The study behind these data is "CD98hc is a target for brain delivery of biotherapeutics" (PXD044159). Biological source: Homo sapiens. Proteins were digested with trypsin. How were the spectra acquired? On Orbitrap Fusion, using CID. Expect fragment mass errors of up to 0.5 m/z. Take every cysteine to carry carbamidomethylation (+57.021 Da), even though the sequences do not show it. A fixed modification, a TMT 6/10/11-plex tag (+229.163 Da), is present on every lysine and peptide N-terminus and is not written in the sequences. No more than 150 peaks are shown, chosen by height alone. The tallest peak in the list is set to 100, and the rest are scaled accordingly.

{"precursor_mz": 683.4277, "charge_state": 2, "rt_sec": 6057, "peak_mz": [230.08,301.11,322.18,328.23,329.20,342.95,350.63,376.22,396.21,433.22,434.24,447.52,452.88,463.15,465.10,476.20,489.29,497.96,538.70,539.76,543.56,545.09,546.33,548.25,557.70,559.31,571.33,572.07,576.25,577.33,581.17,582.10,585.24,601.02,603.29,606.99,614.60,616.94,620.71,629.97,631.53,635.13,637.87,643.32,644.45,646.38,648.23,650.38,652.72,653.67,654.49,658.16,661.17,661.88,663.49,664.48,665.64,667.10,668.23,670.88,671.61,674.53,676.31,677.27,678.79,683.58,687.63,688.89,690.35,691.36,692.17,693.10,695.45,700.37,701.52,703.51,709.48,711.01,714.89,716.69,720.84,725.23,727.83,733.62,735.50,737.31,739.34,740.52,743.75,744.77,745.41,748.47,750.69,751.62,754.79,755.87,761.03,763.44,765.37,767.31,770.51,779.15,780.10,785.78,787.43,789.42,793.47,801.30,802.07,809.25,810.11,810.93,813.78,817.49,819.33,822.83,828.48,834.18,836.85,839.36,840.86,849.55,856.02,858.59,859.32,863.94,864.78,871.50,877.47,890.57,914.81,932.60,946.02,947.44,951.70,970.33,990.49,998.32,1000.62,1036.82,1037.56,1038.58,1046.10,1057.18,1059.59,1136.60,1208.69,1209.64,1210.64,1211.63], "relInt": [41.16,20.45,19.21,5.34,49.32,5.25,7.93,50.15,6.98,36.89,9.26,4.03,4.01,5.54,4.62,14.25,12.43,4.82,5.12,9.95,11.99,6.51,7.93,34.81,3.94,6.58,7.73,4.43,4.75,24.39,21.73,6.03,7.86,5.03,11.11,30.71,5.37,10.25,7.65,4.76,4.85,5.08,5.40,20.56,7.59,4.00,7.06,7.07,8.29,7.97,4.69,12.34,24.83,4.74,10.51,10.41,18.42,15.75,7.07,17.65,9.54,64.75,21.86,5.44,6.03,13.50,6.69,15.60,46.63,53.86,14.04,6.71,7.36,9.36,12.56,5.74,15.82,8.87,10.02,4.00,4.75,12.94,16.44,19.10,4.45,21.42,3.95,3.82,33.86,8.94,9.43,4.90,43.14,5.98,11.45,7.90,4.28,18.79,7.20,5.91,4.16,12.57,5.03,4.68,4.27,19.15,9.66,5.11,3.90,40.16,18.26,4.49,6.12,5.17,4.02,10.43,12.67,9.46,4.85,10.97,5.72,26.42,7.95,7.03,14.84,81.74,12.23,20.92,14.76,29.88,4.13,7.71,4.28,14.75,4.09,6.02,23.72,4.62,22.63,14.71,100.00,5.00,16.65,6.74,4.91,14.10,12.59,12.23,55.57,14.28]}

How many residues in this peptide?
The peptide is 8 residues long.

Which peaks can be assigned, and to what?
376.22 = y1 +K, 489.29 = y2 +I, 603.29 = y3 +N, 690.35 = y4 +S, 789.42 = y5 +V, 890.57 = y6 +T, 1037.56 = y7 +F, 329.20 = b1 +V, 476.20 = b2 +F, 577.33 = b3 +T, 676.31 = b4 +V, 763.44 = b5 +S, 877.47 = b6 +N, 990.49 = b7 +I, 559.31 = b3-H2O, 745.41 = b5-H2O, 301.11 = a1, 674.53 = precursor-H2O²⁺, 677.27 = b4 M+1, 1038.58 = y7 M+1

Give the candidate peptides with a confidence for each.
VFTVSNIK - confident

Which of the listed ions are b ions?
b1, b2, b3, b4, b5, b6 and b7.